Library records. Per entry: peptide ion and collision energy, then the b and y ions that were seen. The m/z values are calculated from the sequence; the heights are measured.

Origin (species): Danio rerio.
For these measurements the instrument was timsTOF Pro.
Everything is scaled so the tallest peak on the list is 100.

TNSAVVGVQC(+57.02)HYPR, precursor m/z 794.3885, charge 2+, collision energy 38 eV
<peaks>
272.172 : 75.00 <y2>;
303.130 : 44.56 <b3>;
374.167 : 64.11 <b4>;
435.235 : 100.00 <y3>;
473.235 : 61.96 <b5>;
572.294 : 42.38 <y4>;
572.304 : 36.96 <b6>;
629.325 : 58.69 <b7>;
728.394 : 10.87 <b8>;
732.325 : 44.56 <y5>;
860.383 : 22.83 <y6>;
959.452 : 44.56 <y7>;
1016.473 : 50.00 <y8>;
1016.483 : 81.54 <b10>;
1115.542 : 85.89 <y9>;
1214.610 : 26.10 <y10>;
1285.647 : 13.05 <y11>;
1372.679 : 15.22 <y12>
</peaks>

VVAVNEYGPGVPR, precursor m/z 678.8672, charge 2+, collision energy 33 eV
<peaks>
199.144 : 23.47 <b2>;
270.181 : 76.07 <b3>;
272.172 : 10.33 <y2>;
369.250 : 17.83 <b4>;
371.240 : 12.21 <y3>;
428.262 : 16.91 <y4>;
483.293 : 26.29 <b5>;
525.314 : 50.24 <y5>;
582.336 : 100.00 <y6>;
612.335 : 18.77 <b6>;
745.399 : 27.22 <y7>;
775.398 : 11.27 <b7>;
832.420 : 22.53 <b8>;
874.442 : 27.22 <y8>;
929.473 : 4.23 <b9>;
986.494 : 4.23 <b10>;
988.485 : 33.81 <y9>;
1085.563 : 4.69 <b11>;
1087.553 : 27.22 <y10>;
1158.590 : 22.53 <y11>;
1182.615 : 9.39 <b12>
</peaks>

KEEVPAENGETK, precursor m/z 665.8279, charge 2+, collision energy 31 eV
<peaks>
248.160 : 55.18 <y2>;
258.145 : 72.41 <b2>;
387.187 : 100.00 <b3>;
434.225 : 82.76 <y4>;
486.256 : 55.18 <b4>;
548.267 : 39.65 <y5>;
654.346 : 68.95 <b6>;
677.310 : 24.13 <y6>;
748.347 : 93.12 <y7>;
783.388 : 60.35 <b7>;
845.400 : 37.94 <y8>;
897.431 : 70.70 <b8>;
944.468 : 48.27 <y9>;
1073.511 : 44.82 <y10>;
1202.554 : 46.56 <y11>
</peaks>

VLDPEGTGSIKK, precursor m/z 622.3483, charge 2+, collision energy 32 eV
<peaks>
213.160 : 4.35 <b2>;
275.208 : 5.35 <y2>;
328.187 : 35.11 <b3>;
388.292 : 2.32 <y3>;
425.239 : 0.39 <b4>;
475.324 : 1.87 <y4>;
532.345 : 8.44 <y5>;
554.282 : 4.32 <b5>;
611.304 : 2.22 <b6>;
633.393 : 5.28 <y6>;
690.414 : 33.47 <y7>;
712.351 : 2.51 <b7>;
769.373 : 1.61 <b8>;
819.457 : 15.23 <y8>;
856.405 : 1.74 <b9>;
916.510 : 100.00 <y9>;
969.489 : 0.39 <b10>;
1031.537 : 44.95 <y10>;
1097.584 : 1.77 <b11>;
1144.621 : 2.84 <y11>
</peaks>

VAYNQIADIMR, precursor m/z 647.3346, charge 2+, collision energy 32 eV
<peaks>
306.159 : 31.18 <y2>;
419.243 : 53.22 <y3>;
534.270 : 100.00 <y4>;
576.278 : 49.34 <b5>;
605.308 : 42.85 <y5>;
689.362 : 11.69 <b6>;
718.392 : 23.38 <y6>;
846.450 : 67.53 <y7>;
960.493 : 29.86 <y8>;
1123.556 : 67.53 <y9>
</peaks>

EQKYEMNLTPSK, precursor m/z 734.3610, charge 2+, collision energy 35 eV
<peaks>
234.145 : 9.34 <y2>;
258.108 : 6.07 <b2>;
331.198 : 100.00 <y3>;
386.203 : 11.04 <b3>;
432.245 : 13.71 <y4>;
545.329 : 4.73 <y5>;
549.267 : 18.57 <b4>;
659.372 : 12.38 <y6>;
678.309 : 7.65 <b5>;
790.413 : 8.98 <y7>;
809.350 : 7.04 <b6>;
919.455 : 28.27 <y8>;
923.393 : 2.43 <b7>;
1036.477 : 7.04 <b8>;
1082.519 : 21.00 <y9>;
1137.525 : 5.95 <b9>;
1210.614 : 2.55 <y10>
</peaks>

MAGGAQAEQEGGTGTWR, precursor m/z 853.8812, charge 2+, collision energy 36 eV
<peaks>
317.128 : 19.01 <b4>;
361.198 : 19.01 <y2>;
388.165 : 28.93 <b5>;
462.246 : 36.35 <y3>;
516.224 : 40.50 <b6>;
519.267 : 50.39 <y4>;
587.261 : 8.26 <b7>;
620.315 : 28.93 <y5>;
677.337 : 20.67 <y6>;
716.303 : 28.10 <b8>;
734.358 : 51.22 <y7>;
844.362 : 20.67 <b9>;
863.401 : 19.01 <y8>;
973.404 : 21.48 <b10>;
991.459 : 16.53 <y9>;
1087.447 : 7.44 <b12>;
1120.502 : 28.10 <y10>;
1191.539 : 100.00 <y11>;
1319.597 : 31.40 <y12>;
1390.635 : 28.10 <y13>;
1504.677 : 19.84 <y15>
</peaks>

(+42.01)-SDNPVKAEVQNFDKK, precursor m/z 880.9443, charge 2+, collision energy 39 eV
<peaks>
275.208 : 46.58 <y2>;
359.120 : 41.09 <b3>;
390.235 : 43.85 <y3>;
456.173 : 63.04 <b4>;
537.303 : 28.76 <y4>;
555.241 : 27.39 <b5>;
651.346 : 13.70 <y5>;
754.373 : 100.00 <b7>;
779.405 : 15.06 <y6>;
878.473 : 28.76 <y7>;
883.416 : 35.62 <b8>;
982.484 : 45.21 <b9>;
1007.516 : 82.18 <y8>;
1078.553 : 26.03 <y9>;
1110.543 : 49.32 <b10>;
1206.648 : 30.13 <y10>;
1305.716 : 13.70 <y11>
</peaks>

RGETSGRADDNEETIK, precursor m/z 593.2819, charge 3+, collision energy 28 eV
<peaks>
260.197 : 23.22 <y2>;
361.245 : 33.03 <y3>;
372.691 : 24.11 <b7^2>;
444.220 : 26.78 <b4>;
465.723 : 46.44 <b9^2>;
490.287 : 49.10 <y4>;
523.237 : 94.63 <b10^2>;
531.252 : 50.00 <b5>;
580.258 : 50.00 <b11^2>;
588.274 : 48.22 <b6>;
644.779 : 54.44 <b12^2>;
709.301 : 37.50 <b13^2>;
718.337 : 67.87 <y13^2>;
733.373 : 11.61 <y6>;
759.824 : 100.00 <b14^2>;
782.858 : 39.28 <y14^2>;
816.366 : 43.75 <b15^2>;
848.400 : 14.28 <y7>;
963.427 : 24.11 <y8>;
1034.464 : 8.04 <y9>
</peaks>

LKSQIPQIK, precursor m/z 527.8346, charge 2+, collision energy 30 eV
<peaks>
260.197 : 21.92 <y2>;
457.277 : 18.49 <b4>;
485.308 : 100.00 <y4>;
570.361 : 27.39 <b5>;
598.392 : 41.09 <y5>;
726.451 : 19.86 <y6>;
795.472 : 31.52 <b7>;
813.483 : 60.25 <y7>
</peaks>